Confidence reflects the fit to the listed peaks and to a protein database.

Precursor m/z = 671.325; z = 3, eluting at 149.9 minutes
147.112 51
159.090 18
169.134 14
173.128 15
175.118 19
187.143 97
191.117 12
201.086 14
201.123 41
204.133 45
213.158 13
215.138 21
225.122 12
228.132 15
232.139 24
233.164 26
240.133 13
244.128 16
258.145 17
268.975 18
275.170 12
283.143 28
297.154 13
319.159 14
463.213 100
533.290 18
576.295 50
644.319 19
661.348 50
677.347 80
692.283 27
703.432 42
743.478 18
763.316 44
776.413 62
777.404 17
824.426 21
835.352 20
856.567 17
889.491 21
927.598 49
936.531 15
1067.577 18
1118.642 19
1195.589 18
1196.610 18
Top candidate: FYTNEFGTYLVTIGSDGK [strong, 90%]
Formula: C93H134N20O30; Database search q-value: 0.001; Protein: Protein MAK11 (MAK11, P20484); Precursor neutral mass: 2010.953 Da; Residues whose order the peaks leave open: F1-Y9, G14-S15
Peak labels:
147.112 51 y1
159.090 18 ?
169.134 14 ?
173.128 15 ?
175.118 19 ?
187.143 97 ?
191.117 12 ?
201.086 14 ?
201.123 41 ?
204.133 45 y2
213.158 13 ?
215.138 21 ?
225.122 12 ?
228.132 15 ?
232.139 24 ?
233.164 26 ?
240.133 13 IGS-H2O internal
244.128 16 ?
258.145 17 IGS internal
268.975 18 ?
275.170 12 ?
283.143 28 a2
297.154 13 ?
319.159 14 y3
463.213 100 y5
533.290 18 ?
576.295 50 y6
644.319 19 ?
661.348 50 ?
677.347 80 y7
692.283 27 ?
703.432 42 ?
743.478 18 ?
763.316 44 ?
776.413 62 y8
777.404 17 ?
824.426 21 ?
835.352 20 ?
856.567 17 ?
889.491 21 y9
927.598 49 ?
936.531 15 ?
1067.577 18 ?
1118.642 19 ?
1195.589 18 ?
1196.610 18 ?

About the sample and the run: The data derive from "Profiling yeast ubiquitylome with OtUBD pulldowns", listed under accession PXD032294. Sample: Saccharomyces cerevisiae. Conditions of this sample: material: whole cell lysate, affinity pulldown eluate; medium: YPD; time: mid-exponential phase. Digested with trypsin. Instrument used: Q Exactive.